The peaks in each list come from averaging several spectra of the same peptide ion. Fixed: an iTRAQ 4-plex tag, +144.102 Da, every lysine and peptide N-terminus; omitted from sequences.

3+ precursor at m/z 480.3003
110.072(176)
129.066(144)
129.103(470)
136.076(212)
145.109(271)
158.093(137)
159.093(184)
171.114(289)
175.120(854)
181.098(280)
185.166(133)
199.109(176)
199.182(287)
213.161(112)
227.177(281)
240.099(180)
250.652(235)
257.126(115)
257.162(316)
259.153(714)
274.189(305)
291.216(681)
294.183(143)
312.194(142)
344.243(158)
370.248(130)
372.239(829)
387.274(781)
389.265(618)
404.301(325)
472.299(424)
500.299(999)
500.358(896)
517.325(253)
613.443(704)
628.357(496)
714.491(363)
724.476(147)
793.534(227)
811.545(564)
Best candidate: NLQQPTLIIVR
Assignment confidence: 0.99
Modified residues: only the fixed ones
Calculated mass: 1437.8789 Da
Intensity explained: 75%
Cleavages seen: 10 of 10
Assignments: 145.11 tag ion | 158.09 y(1)-NH3 | 171.11 internal PT-CO | 175.12 y(1) | 181.10 internal PT-H2O | 185.17 internal IV-CO | 199.11 internal PT | 199.18 internal LI-CO | 213.16 internal IV | 227.18 internal LI | 257.13 internal QQ | 257.16 y(2)-NH3 | 259.15 b(1) | 274.19 y(2) | 294.18 internal PTL-H2O | 312.19 internal PTL | 344.24 a(2) | 370.25 y(3)-NH3 | 372.24 b(2) | 387.27 y(3) | 472.30 a(3) | 500.30 b(3) | 500.36 y(4) | 613.44 y(5) | 628.36 b(4) | 714.49 y(6) | 793.53 y(7)-H2O | 811.55 y(7)

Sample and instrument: Species: Plasmodium falciparum. Frag. method: HCD.